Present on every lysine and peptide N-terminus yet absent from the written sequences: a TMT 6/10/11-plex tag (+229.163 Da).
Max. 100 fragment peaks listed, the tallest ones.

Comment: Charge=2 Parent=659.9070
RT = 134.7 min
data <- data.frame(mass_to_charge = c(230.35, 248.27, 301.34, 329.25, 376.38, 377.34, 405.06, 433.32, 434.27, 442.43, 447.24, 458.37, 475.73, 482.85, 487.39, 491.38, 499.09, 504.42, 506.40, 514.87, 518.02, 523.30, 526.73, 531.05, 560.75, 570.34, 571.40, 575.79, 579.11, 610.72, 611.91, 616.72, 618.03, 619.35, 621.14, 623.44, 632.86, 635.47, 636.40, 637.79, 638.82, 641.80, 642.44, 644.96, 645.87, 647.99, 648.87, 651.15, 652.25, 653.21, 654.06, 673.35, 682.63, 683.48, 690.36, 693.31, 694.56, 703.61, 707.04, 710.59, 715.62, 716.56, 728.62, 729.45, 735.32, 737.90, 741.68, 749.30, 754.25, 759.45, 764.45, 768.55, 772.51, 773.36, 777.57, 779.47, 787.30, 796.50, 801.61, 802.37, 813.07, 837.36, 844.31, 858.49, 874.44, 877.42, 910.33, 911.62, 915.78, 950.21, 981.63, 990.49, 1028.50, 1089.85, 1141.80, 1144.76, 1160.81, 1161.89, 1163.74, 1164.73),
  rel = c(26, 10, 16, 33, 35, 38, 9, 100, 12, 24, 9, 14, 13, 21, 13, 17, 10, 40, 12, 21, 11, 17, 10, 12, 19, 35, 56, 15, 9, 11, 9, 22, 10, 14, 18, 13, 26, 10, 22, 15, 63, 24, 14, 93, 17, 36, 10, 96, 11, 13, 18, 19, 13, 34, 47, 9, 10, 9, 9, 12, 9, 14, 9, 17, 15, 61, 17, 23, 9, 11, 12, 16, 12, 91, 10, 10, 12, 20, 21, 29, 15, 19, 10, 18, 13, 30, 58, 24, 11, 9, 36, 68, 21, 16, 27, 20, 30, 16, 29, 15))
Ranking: {"VLQLINAYR": "99%"}
Mods: only the fixed ones
Chemical formula: C58[13C]4H104N15[15N]O15
Monoisotopic mass: 1317.7972 Da
Matched intensity: 20%
Backbone bonds with an ion: 6 of 8
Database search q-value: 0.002
Stretches of unproven order: N6-A7, Y8-R9
Annotated peaks: 651.15: precursor-H2O++; 990.49: y8; 981.63: b7; 570.34: b3; 683.48: b4; 329.25: b1; 877.42: y7; 442.43: b2; 749.30: y6; 636.40: y5; 796.50: b5; 523.30: y4; 779.47: b5-NH3

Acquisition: The digestion used trypsin. Acquisition details: instrument Orbitrap Fusion Lumos, fragmentation CID. Expect fragment mass errors of up to 0.5 m/z.